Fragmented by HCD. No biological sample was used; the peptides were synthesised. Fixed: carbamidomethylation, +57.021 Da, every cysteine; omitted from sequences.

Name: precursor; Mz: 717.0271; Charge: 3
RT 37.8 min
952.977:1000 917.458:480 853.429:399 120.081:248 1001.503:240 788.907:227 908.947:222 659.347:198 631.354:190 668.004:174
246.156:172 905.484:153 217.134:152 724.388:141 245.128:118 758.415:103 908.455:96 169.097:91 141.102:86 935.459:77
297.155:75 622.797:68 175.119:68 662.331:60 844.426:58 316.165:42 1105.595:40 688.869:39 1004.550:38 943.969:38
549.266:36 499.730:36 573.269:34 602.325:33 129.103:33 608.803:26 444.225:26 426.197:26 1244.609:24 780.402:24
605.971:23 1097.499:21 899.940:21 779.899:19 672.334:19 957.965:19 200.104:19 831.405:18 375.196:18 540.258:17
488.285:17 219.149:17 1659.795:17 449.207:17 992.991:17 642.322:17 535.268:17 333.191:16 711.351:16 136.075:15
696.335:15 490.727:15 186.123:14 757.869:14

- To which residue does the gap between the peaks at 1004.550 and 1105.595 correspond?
  The gap equals 101.045 and corresponds to threonine (T), which has a residue mass of 101.048.

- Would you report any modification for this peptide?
  No, none to report.

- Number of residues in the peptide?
  Residues: 19.

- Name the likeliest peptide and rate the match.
  FPAQEEADRTVFVGNLEAR (99%)

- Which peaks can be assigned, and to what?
  F immonium 120.081
PA-CO internal 141.102
PA internal 169.097
y1 175.119
AQ internal 200.104
a2 217.134
b2 245.128
y2 246.156
PAQ internal 297.155
b3 316.165
y3 375.196
PAQE internal 426.197
b4 444.225
y4 488.285
b5 573.269
y5 602.325
b11 2+ 622.797
y11 2+ 631.354
y6-NH3 642.322
y6 659.347
y18 3+ 668.004
y12 2+ 688.869
b12 2+ 696.335
parent-NH3 3+ 711.351
y13 2+ 724.388
y7 758.415
y14-H2O 2+ 779.899
y14-H2O 2+ isotope 780.402
y14 2+ 788.907
b15 2+ 831.405
y15-H2O 2+ 844.426
y15 2+ 853.429
y8 905.484
y16-H2O 2+ 908.455
y16-NH3 2+ 908.947
y16 2+ 917.458
y17-H2O 2+ 943.969
y17 2+ 952.977
y18-NH3 2+ 992.991
y18 2+ 1001.503
y9 1004.550
y10 1105.595